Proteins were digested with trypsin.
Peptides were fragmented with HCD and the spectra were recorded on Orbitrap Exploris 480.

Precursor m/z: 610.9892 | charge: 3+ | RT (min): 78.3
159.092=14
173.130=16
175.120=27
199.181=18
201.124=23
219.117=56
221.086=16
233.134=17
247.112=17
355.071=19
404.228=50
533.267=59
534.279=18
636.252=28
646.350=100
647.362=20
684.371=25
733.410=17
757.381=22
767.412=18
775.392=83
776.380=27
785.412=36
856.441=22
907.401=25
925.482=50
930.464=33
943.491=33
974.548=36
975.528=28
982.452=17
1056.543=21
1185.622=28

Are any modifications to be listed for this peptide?
No.

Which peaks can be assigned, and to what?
{"175.120": "y1 +R", "404.228": "y4 +AAS", "533.267": "y5 +E", "646.350": "y6 +L", "775.392": "y7 +E", "975.528": "y9 +SL", "684.371": "b6", "785.412": "b7 +T", "856.441": "b8 +A", "943.491": "b9 +S", "1185.622": "b11 +LE", "757.381": "y7-H2O", "767.412": "b7-H2O", "925.482": "b9-H2O", "173.130": "SL-CO internal", "201.124": "SL internal"}

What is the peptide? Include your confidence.
LREAVDTASLELEAASR, probability 99%

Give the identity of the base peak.
Peak at m/z 646.350, assigned y6: the last 6 residues (LEAASR), charge 1+.